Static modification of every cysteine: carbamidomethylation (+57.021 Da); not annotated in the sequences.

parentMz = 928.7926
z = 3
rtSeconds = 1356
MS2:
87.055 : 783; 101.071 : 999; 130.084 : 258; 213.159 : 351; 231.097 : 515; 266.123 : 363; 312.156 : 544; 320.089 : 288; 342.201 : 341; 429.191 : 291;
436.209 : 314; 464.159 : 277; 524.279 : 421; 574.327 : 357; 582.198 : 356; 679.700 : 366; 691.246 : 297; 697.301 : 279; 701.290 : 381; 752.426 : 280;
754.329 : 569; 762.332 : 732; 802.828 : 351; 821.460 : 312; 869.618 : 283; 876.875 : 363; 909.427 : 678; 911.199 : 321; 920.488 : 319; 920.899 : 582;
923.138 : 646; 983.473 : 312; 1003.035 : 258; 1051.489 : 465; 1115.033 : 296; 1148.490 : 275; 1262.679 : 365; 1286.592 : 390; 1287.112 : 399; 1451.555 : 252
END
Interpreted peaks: 524.279 -> y4, 754.329 -> y6 +DD, 762.332 -> y12++, 1115.033 -> y18++, 1286.592 -> y21++ +ETL, 213.159 -> b2 +IV, 342.201 -> b3 +E, 821.460 -> b7, 752.426 -> b13++, 87.055 -> imm N, 101.071 -> imm Q
Leading candidate: IVETLQHIVLN(deam)NQQDFHDDVSYR (65%); alternatively IVETLQHIVLNN(deam)QQDFHDDVSYR (10%); alternatively something else (25%)
These differ only in where the modification sits.

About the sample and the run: Cleaved with trypsin. Fragmentation type: CID.